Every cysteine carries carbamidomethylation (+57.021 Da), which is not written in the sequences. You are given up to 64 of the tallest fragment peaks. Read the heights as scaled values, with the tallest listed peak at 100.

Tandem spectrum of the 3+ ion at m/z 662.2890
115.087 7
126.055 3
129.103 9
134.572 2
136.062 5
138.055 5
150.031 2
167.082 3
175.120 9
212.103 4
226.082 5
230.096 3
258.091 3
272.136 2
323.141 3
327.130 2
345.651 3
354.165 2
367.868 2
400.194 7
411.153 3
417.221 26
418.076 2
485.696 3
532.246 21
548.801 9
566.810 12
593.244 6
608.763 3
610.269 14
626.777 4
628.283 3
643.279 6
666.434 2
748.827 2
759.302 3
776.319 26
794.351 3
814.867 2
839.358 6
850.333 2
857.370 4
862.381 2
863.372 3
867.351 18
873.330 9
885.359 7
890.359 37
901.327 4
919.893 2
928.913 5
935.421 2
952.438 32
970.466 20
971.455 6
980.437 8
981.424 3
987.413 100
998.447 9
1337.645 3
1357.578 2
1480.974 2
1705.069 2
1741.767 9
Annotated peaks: 175.120 = y1 +R | 417.221 = y3 +QN | 532.246 = y4 +D | 776.319 = y6 +DE | 890.359 = y7 +N | 987.413 = y8 +P | 1357.578 = y11 +PCL | 1741.767 = y14 +NNR | 628.283 = b5 | 885.359 = b7 +PC | 998.447 = b8 +L | 272.136 = y2-NH3 | 400.194 = y3-NH3 | 643.279 = y5-H2O | 873.330 = y7-NH3 | 485.696 = y8-NH3²⁺ | 748.827 = y12-NH3²⁺ | 862.381 = y14-H2O²⁺ | 919.893 = y15-NH3²⁺ | 226.082 = b2-H2O | 610.269 = b5-H2O | 354.165 = b6-H2O²⁺ | 867.351 = b7-H2O | 980.437 = b8-H2O | 981.424 = b8-NH3 | 857.370 = a7 | 212.103 = internal PN | 230.096 = internal PC-CO | 258.091 = internal PC | 327.130 = internal PND
Leading candidate: ENNNRPCLPNDEDQNR
Confidence in the match: 0.99
Runners-up: none
Modifications: only the fixed ones; Calculated mass: 1983.8453 Da; Explained intensity: 66%; Protein: Major facilitator superfamily domain-containing protein 12-like (A0A913YLK9); Species: Exaiptasia diaphana; Neutral mass: 1983.845 Da; Residues the ladder does not order: E1-N2, N3-R5, P6-C7, D11-E12, Q14-N15

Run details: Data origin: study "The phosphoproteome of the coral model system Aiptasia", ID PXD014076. The sample material stems from Exaiptasia diaphana. Recorded for this sample: material: whole anemones; extract: TiO2 phosphopeptide enrichment after high pH fractionation. Protease: trypsin. These are deconvoluted peaks, so an ion of higher charge, the precursor included, can appear at its 1+ m/z.